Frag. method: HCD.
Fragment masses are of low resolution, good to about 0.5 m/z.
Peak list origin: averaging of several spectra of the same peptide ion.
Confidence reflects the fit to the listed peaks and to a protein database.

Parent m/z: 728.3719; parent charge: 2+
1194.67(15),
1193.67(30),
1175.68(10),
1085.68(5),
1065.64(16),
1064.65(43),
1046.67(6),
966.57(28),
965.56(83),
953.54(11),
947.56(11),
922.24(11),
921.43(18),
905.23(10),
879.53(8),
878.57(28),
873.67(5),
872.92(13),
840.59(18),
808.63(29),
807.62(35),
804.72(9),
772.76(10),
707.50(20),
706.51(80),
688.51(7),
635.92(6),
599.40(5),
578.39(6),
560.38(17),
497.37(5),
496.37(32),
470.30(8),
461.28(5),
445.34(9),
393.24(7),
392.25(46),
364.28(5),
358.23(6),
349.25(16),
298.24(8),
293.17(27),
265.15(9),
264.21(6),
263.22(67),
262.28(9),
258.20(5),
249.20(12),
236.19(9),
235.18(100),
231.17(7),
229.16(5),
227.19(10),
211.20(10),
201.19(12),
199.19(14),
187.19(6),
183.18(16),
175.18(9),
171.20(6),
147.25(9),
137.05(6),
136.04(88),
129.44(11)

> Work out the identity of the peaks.
y1 (147.25), y2 (262.28), y3 (349.25), y4 (496.37), y6 (706.51), y7 (807.62), y8 (878.57), y9 (965.56), y10 (1064.65), y11 (1193.67), b2 (263.22), b3 (392.25), b5 (578.39), y6-18 (688.51), y9-18 (947.56), y10-18 (1046.67), y11-18 (1175.68), b5-18 (560.38), a2 (235.18), a3 (364.28), imm(Y) (136.04), b3 M+1 (393.24), y4 M+1 (497.37), y6 M+1 (707.50), y8 M+1 (879.53), y9 M+1 (966.57), y10 M+1 (1065.64)

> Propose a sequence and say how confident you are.
VYEVSATPIFSDK
Assignment confidence: 99%
Other candidates: none close

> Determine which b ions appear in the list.
b2, b3 and b5.

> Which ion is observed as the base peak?
The identity of the m/z 235.18 peak is a2: the first 2 residues (VY), charge 1+, minus CO.

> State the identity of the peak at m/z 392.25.
That's b3 at m/z 392.25, in other words the first 3 residues (VYE), charge 1+.